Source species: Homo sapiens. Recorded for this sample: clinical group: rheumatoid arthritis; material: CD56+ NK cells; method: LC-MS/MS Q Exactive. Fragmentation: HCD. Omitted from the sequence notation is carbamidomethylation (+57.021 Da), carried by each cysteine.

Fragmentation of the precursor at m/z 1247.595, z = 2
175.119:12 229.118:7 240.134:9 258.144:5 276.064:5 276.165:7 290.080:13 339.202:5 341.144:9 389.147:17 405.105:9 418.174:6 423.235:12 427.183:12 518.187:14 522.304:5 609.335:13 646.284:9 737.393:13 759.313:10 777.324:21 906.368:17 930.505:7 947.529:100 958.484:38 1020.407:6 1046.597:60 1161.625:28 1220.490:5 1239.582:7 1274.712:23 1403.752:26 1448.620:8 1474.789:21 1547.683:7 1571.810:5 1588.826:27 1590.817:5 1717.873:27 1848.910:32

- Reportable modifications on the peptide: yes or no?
  None to report.

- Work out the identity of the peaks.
  175.119 (y1), 276.165 (y2), 423.235 (y3), 522.304 (y4), 609.335 (y5), 737.393 (y6), 947.529 (y8), 1046.597 (y9), 1161.625 (y10), 1274.712 (y11), 1403.752 (y12), 1474.789 (y13), 1588.826 (y14), 1717.873 (y15), 1848.910 (y16), 229.118 (b2), 389.147 (b3), 518.187 (b4), 646.284 (b5), 777.324 (b6), 906.368 (b7), 1020.407 (b8), 1220.490 (b10), 930.505 (y8-NH3), 1571.810 (y14-NH3), 759.313 (b6-H2O), 240.134 (int. EK-H2O), 258.144 (int. EK), 276.064 (int. DC), 290.080 (int. CE), 339.202 (int. PIQ), 405.105 (int. DCE), 418.174 (int. CEK)

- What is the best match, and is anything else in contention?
  IDCEKMENAELDVPIQSVFTR
Conf.: 0.99

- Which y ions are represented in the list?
  y1, y2, y3, y4, y5, y6, y8, y9, y10, y11, y12, y13, y14, y15 and y16.

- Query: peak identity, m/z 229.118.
  m/z 229.118 is due to b2, that is, the first 2 residues (ID), charge 1+.